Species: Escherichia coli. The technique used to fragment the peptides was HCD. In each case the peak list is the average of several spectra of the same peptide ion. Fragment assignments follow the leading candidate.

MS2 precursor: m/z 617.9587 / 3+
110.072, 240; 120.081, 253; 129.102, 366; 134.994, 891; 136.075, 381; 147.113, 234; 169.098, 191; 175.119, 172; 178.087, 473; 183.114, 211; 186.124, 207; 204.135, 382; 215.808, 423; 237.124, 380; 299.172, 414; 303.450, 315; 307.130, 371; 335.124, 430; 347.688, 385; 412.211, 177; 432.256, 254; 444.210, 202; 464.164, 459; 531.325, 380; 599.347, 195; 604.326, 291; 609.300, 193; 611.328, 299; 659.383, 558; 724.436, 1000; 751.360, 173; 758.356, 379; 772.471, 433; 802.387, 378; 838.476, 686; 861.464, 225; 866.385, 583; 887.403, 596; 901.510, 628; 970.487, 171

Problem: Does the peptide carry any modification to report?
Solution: Yes, record oxidation on M7 and oxidation on M11.

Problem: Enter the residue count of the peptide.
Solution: 17 residues in total.

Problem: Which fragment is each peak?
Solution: immonium H = 110.07, immonium F = 120.08, y1-H2O = 129.10, y1 = 147.11, a3 = 186.12, y2 = 204.14, b8²⁺ = 444.21, y6 = 604.33, b6 = 611.33, y7 = 751.36, b7 = 758.36, y8-CH4SO = 802.39, y8 = 866.39, b8 = 887.40

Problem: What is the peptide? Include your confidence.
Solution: GGVHFLM(+15.99)EVDM(+15.99)DTALGK
Probability: 99%

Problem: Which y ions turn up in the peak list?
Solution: y1, y2, y6, y7 and y8.

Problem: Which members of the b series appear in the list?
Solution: b6, b7 and b8.